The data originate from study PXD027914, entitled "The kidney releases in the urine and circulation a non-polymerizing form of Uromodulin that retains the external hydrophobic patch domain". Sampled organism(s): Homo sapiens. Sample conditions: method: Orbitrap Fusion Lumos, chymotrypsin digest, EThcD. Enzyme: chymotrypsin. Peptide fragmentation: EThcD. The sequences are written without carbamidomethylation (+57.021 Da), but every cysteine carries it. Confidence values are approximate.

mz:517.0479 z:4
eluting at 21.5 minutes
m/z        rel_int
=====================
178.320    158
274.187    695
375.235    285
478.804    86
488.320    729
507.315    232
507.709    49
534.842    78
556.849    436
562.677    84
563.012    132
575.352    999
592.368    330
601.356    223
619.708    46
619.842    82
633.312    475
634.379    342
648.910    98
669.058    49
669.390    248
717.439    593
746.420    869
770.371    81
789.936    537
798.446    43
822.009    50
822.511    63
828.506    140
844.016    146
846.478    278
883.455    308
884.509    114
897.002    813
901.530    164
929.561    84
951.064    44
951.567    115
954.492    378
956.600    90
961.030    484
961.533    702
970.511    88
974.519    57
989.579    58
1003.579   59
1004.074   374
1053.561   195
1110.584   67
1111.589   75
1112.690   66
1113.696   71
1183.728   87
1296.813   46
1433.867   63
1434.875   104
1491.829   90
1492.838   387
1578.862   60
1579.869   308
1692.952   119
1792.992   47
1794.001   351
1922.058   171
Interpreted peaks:
- c5+, 575.35
- z13++, 746.42
- z16++, 897.00
- c4+, 488.32
- z17++ M+1, 961.53
- c2+, 274.19
- c13++, 717.44
- z14++, 789.94
- z17++, 961.03
- z5+, 633.31
- c10++, 556.85
- z13+H+, 1492.84
- z8+, 954.49
- z16+H+, 1794.00
- c17+++, 634.38
- c11++, 592.37
- z14+H+, 1579.87
- z7+, 883.46
- c3+, 375.24
- z15++, 846.48
- c9++, 507.32
- c16+++, 601.36
- z9+, 1053.56
- z17+H+, 1922.06
- c16++, 901.53
- c15++, 844.02
- c7+, 828.51
- c15+++, 563.01
- z15+H+, 1692.95
- b16-NH3++, 884.51
- c13+ M+1, 1434.88
- c12++, 648.91
- z13+, 1491.83
- c8+, 956.60
- y8+, 970.51
- c11+, 1183.73
- c8++, 478.80
- z11++, 619.84
- z6+, 770.37
- z10+H+, 1111.59
- c10+ M+1, 1113.70
- z10+, 1110.58
- c10+, 1112.69
- c13+, 1433.87
- z14+, 1578.86
- z16+, 1792.99
- c12+, 1296.81
- c17++, 951.06
Peptide call: KQTISRPKGVALHRPDVY, confident, 99%
Elemental formula: C92H153N29O25
Precursor error: +1.6 ppm
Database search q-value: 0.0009
Neutral mass: 2064.162 Da
Residues whose order the peaks leave open: R6-P7, R14-P15